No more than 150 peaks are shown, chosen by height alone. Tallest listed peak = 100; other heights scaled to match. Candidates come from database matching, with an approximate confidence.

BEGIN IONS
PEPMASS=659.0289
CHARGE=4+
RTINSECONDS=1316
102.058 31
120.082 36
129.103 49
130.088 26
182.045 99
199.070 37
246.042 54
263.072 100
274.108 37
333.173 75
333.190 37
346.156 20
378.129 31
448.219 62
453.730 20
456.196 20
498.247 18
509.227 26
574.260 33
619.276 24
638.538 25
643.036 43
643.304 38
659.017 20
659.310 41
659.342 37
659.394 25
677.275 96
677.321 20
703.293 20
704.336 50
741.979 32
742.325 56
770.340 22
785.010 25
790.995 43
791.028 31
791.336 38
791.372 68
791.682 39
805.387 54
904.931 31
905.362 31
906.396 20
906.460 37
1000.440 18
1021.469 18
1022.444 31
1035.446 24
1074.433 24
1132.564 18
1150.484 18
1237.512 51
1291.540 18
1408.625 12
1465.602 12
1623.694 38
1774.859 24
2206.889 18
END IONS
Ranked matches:
* DM(+15.99)FDDANGKSEGLSDETKNDDGEK: 99%
PTMs: oxidation on M2 | Elemental formula: C104H161N29O49S | Error: +5.5 ppm | Bond coverage: 13 of 23 | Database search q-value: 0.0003 | Stretches of unproven order: D1-M2, D4-N7, G8-K9, S10-E11, G12-L13, N19-D20, G22-K24
Peaks accounted for:
- imm F, 120.082
- y1-H2O+, 129.103
- y1-NH3+, 130.088
- b2-CH4SO+, 199.070
- b2+, 263.072
- int SEG, 274.108
- y3+, 333.173
- int FDD, 378.129
- y4+, 448.219
- y9-H2O++, 509.227
- y11++, 619.276
- p++++, 659.017
- y6+, 677.275
- y13++, 704.336
- y21+++, 741.979
- b14++, 742.325
- y22+++, 790.995
- y22+++ iso1, 791.336
- y22+++ iso2, 791.682
- y7+, 805.387
- y17++, 904.931
- y8+, 906.396
- y9+, 1035.446
- y10+, 1150.484
- y11+, 1237.512
- b14-H2O+, 1465.602
- y15+, 1623.694
- y21-NH3+, 2206.889

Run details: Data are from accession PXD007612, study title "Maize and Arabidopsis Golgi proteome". The study's record names Arabidopsis thaliana and Zea mays. Protease for the digest: trypsin. Instrument = TripleTOF 5600.